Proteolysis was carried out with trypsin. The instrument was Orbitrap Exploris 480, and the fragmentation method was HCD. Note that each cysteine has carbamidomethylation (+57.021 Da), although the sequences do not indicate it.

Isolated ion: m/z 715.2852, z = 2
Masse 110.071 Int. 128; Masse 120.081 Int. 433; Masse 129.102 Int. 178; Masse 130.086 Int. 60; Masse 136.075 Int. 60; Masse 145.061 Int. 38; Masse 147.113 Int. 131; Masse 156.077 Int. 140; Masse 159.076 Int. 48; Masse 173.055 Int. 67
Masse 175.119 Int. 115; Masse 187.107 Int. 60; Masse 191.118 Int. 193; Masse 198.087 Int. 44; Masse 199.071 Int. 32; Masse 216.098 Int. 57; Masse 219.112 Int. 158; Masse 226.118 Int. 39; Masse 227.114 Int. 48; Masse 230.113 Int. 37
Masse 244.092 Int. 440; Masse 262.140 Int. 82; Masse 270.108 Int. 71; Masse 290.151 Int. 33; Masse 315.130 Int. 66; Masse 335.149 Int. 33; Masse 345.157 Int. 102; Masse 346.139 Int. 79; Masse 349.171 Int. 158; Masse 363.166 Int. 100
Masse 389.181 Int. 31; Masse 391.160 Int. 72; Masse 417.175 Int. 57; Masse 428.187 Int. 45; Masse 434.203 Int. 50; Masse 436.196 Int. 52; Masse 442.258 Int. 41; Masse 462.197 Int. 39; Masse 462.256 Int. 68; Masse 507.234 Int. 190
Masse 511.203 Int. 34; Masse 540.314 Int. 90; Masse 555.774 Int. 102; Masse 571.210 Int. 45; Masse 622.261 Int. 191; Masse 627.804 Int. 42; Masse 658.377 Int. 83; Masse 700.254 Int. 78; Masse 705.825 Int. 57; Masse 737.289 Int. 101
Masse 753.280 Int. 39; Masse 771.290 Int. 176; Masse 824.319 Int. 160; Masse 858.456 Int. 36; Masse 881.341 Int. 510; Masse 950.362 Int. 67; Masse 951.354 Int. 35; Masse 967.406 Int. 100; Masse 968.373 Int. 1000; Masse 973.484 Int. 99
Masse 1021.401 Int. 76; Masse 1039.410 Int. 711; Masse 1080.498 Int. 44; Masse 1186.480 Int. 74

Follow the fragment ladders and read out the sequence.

Precursor m/z 715.2852 at 2+ works out to 1428.556 Da neutral mass.

y ions: C-terminus first, starting mass water plus a proton (19.018):
y1 175.119: +156.101 = R
y2 335.149: +160.030 = C(+57.02)
y3 436.196: +101.047 = T
y4 507.234: +71.038 = A
y5 622.261: +115.027 = D
y6 737.289: +115.028 = D
y7 824.319: +87.030 = S
y8 881.341: +57.022 = G
y9 968.373: +87.032 = S
y10 1039.410: +71.037 = A
y11 1186.480: +147.070 = F
Between the last y ion and the whole peptide (MH+): 243.08 = a gap, perhaps D + Q, or E + N, or G + W

We read the b series from the N-terminus, starting from a proton (1.007):
b2 173.055: +172.048 = a gap, perhaps D + G
b3 244.092: +71.037 = A
b4 391.160: +147.068 = F
b5 462.197: +71.037 = A

From these steps alone: {172.048}AFASGSDDATCR.

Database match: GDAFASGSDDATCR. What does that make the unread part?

Gap 172.048 -> GD (172.048)
The peptide's calculated mass is 1428.558 Da.

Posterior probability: 99%
Ion assignments:
immonium F 120.081
a2 145.061
internal-AS 159.076
b2 173.055
y1 175.119
internal-AF-CO 191.118
a3 216.098
internal-AF 219.112
b3 244.092
internal-AFA 290.151
y2 335.149
a4 363.166
b4 391.160
a5 434.203
y3 436.196
b5 462.197
y4 507.234
y10-H2O++ 511.203
y5 622.261
y6 737.289
y7 824.319
y8 881.341
y9-H2O 950.362
y9-NH3 951.354
y9 968.373
y10-H2O 1021.401
y10 1039.410
y11 1186.480